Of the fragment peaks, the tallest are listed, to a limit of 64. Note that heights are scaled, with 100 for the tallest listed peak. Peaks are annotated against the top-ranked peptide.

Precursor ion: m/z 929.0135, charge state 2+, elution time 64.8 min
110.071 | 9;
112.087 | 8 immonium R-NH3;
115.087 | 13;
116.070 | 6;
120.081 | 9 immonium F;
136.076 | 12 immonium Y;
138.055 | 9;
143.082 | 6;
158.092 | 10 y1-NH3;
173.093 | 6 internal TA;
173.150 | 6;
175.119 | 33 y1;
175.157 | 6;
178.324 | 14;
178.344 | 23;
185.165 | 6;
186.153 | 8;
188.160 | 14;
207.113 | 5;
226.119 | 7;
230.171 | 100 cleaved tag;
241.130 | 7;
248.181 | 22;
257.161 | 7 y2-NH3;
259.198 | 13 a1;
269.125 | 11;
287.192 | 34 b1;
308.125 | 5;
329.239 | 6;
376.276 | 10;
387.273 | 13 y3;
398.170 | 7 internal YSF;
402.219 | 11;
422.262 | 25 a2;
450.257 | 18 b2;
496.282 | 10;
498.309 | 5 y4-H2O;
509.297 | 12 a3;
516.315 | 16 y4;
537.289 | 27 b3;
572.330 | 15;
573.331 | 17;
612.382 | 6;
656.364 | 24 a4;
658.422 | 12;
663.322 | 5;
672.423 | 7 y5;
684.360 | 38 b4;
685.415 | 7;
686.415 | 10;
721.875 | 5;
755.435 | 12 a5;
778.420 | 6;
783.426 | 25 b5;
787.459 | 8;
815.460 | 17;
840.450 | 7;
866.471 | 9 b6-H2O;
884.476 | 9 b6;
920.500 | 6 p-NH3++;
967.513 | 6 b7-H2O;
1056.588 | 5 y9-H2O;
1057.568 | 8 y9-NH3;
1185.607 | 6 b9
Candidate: [TMT6plex]-GYSFVTTAEREIVR
Certainty: 0.99
Modified residues: a TMT 6/10/11-plex tag on the N-terminus; Elemental formula: C80[13C]4H134N21[15N]O25; Calculated monoisotopic mass: 1855.9995 Da; Error: +7.0 ppm; Share of listed intensity explained: 61%; Bonds covered: 10 of 13; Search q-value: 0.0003; Precursor neutral mass: 1856.012 Da

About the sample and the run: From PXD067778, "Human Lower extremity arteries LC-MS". This sample is of Homo sapiens origin. Sample conditions: material: lower extremity artery. enzyme=trypsin. Fragmentation: HCD; instrument: TripleTOF 5600.